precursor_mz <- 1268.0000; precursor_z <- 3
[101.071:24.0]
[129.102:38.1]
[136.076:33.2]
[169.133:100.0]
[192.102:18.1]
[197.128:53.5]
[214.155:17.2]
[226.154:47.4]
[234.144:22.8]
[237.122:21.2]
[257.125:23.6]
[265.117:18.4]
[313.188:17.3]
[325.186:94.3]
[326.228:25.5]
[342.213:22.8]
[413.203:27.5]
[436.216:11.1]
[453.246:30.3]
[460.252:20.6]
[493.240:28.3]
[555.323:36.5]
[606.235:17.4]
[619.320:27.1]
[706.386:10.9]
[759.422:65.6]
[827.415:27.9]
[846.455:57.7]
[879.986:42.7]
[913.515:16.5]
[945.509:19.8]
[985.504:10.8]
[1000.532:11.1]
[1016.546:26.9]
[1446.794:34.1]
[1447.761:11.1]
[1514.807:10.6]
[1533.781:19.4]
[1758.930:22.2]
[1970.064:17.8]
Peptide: YTPVQQGPVGVNVTYGGDPIPKSPFSVAVSPSLDLSK selected as M+1 (55%) or other (45%)
Precursor neutral mass: 3800.978 Da (M+1 peak)
Peak annotations:
  101.071 Imm-Q
  129.102 y1-H2O
  136.076 Imm-Y
  234.144 y2
  237.122 a2
  265.117 b2
  313.188 internal VNV
  325.186 internal PVQ
  413.203 internal PSLD
  453.246 internal PVQQ
  460.252 internal KSPF
  759.422 y7
  846.455 y8
  879.986 y17 2+
  945.509 y9
  1016.546 y10
  1446.794 y14
  1533.781 y31-H2O 2+
  1758.930 y17

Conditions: Taxon: Homo sapiens. Sample details: material: peripheral blood mononuclear cells; treatment: inflammatory stimulation; extract: nuclear proteins; method: Q Exactive LC-MS/MS. The proteins were cleaved with trypsin. Fragmentation | HCD.